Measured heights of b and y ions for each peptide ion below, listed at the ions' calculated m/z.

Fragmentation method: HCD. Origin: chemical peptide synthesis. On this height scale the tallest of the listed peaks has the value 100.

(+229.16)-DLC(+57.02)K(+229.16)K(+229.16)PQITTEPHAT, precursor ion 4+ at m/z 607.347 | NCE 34
120.066	3 y1+
191.103	3 y2+
328.162	3 y3+
345.197	3 b1+
425.214	6 y4+
444.947	14 b5+++
488.289	1 b4++
519.984	12 b7+++
557.679	11 b8+++
591.362	16 b9+++
625.044	20 b10+++
666.917	3 b5++
668.059	100 b11+++
694.731	3 y14+++
700.409	34 b12+++
746.096	3 b13+++
779.473	1 b7++
836.015	2 b8++
937.063	1 b10++
1001.584	3 b11++

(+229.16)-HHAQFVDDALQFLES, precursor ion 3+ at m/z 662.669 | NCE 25
106.050	1 y1+
235.092	6 y2+
348.177	3 y3+
425.730	1 b5++
475.264	2 b6++
495.245	3 y4+
532.777	2 b7++
590.291	8 b8++
625.809	55 b9++
682.351	30 b10++
703.384	1 b4+
746.381	100 b11++
819.915	40 b12++
876.457	5 b13++

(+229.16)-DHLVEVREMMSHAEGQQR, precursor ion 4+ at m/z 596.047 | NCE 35
175.119	64 y1+
241.632	7 b2++
298.174	9 b3++
303.178	7 y2+
345.197	46 b1+
347.708	4 b4++
403.226	6 b8+++
412.229	9 b5++
413.202	23 y7++
431.236	4 y3+
446.906	6 b9+++
456.718	3 y8++
461.763	1 b6++
482.256	41 b2+
488.258	63 y4+
520.245	13 y13+++
539.814	6 b7++
565.283	10 b12+++
588.962	9 b13+++
595.340	50 b3+
604.335	14 b8++
617.300	73 y5+
631.977	7 b14+++
669.856	26 b9++
688.337	100 y6+
694.409	9 b4+
735.376	31 b10++
778.892	80 b11++
823.451	16 b5+
825.396	7 y7+
844.386	6 y14++
847.421	9 b12++
893.920	10 y15++
912.428	6 y8+